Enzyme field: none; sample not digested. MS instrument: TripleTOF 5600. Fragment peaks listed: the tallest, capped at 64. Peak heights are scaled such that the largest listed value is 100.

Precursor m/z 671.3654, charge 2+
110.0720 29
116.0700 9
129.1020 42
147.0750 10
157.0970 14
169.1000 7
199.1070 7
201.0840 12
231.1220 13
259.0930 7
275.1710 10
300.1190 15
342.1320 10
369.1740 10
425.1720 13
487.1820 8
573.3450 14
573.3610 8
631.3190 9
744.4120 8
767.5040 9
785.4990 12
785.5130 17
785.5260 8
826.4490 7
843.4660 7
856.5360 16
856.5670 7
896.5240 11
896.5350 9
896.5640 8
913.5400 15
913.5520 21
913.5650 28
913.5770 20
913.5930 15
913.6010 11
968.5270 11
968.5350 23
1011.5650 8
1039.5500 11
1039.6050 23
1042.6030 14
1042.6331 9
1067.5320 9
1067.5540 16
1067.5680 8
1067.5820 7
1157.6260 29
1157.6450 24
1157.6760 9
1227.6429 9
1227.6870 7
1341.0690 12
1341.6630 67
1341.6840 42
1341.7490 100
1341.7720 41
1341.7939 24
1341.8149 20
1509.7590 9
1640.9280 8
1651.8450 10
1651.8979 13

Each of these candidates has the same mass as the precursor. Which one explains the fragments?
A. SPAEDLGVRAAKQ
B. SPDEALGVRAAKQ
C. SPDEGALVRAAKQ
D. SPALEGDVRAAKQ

Candidate C. Number of matched b and y ions: 5 for A, 8 for B, 10 for C and 5 for D.

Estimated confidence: very likely
Fragment ions:
| m/z | ion |
|---|---|
| 147.0750 | y1 |
| 157.0970 | a2 |
| 275.1710 | y2 |
| 300.1190 | b3 |
| 573.3450 | y5 |
| 785.4990 | y7 |
| 856.5360 | y8 |
| 896.5350 | y9-NH3 |
| 913.5520 | y9 |
| 1039.5500 | a11 |
| 1042.6030 | y10 |
| 1067.5540 | b11 |
| 1157.6260 | y11 |